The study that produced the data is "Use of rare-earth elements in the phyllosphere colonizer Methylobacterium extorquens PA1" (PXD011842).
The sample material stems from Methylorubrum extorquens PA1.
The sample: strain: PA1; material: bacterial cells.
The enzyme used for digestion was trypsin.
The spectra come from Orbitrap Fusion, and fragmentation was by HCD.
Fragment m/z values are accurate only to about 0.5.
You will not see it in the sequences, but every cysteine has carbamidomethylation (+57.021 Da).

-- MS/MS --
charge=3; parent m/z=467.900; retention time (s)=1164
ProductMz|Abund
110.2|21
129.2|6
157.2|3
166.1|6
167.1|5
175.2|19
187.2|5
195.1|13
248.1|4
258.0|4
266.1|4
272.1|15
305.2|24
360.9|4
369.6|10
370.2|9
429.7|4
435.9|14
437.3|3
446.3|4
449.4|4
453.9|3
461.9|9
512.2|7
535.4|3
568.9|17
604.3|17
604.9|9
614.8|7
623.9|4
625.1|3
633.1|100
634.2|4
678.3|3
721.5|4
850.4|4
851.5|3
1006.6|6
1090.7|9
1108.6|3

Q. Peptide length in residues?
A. The peptide has 12 residues.

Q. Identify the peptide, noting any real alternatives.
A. HGALGVEEYRDR
Confidence: almost certain
Other contenders: none in contention

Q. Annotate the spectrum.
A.
110.2 imm. H
157.2 y1-H2O
175.2 y1
195.1 b2
248.1 b3-H2O
266.1 b3
272.1 y2-H2O
305.2 y4++
369.6 y5++
446.3 y3
461.9 parent-H2O+++
512.2 y8++
535.4 b6
568.9 y9++
604.3 y10++
623.9 y11-H2O++
633.1 y11++
850.4 y6-NH3
1006.6 y8-NH3

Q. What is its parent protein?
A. Glutamate--tRNA ligase 1 (gltX1, A9W910), residues 245 to 256.

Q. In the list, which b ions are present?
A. b2, b3 and b6.

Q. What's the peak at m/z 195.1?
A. m/z 195.1, ion b2, the first 2 residues (HG), charge 1+.